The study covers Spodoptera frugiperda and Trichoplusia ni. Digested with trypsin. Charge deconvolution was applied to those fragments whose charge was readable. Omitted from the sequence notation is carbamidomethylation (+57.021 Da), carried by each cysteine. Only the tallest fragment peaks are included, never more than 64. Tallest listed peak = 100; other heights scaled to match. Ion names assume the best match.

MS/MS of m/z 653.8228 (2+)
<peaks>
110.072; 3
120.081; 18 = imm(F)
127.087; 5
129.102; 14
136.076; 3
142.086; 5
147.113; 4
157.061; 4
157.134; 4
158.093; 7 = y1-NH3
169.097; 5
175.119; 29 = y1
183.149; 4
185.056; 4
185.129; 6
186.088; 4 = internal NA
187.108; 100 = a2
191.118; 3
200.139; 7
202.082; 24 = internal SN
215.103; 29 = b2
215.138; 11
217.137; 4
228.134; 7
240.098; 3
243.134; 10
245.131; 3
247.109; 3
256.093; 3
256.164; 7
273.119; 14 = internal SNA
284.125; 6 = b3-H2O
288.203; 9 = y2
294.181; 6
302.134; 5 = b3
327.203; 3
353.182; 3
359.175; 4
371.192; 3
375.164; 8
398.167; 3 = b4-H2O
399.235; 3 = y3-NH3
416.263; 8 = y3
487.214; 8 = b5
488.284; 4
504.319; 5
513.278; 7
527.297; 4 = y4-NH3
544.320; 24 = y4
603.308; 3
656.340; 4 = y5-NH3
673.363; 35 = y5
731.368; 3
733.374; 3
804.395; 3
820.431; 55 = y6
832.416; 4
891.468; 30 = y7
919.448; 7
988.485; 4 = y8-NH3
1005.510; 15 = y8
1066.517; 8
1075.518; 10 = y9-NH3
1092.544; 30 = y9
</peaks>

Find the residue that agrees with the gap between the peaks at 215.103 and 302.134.
The gap amounts to 87.031; the matching residue is serine (S) at residue mass 87.032.

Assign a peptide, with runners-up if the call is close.
  DVSNAFEQQLR, confident

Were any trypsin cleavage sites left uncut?
Missed sites: 0.

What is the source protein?
SFRICE_007904 (SFRICE_007904, A0A2H1VU82, Spodoptera frugiperda), residues 9 to 19 (other genes whose proteins hold it: 1).

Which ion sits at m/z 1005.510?
The annotation at m/z 1005.510 is y8, which stands for the last 8 residues (NAFEQQLR), charge 1+.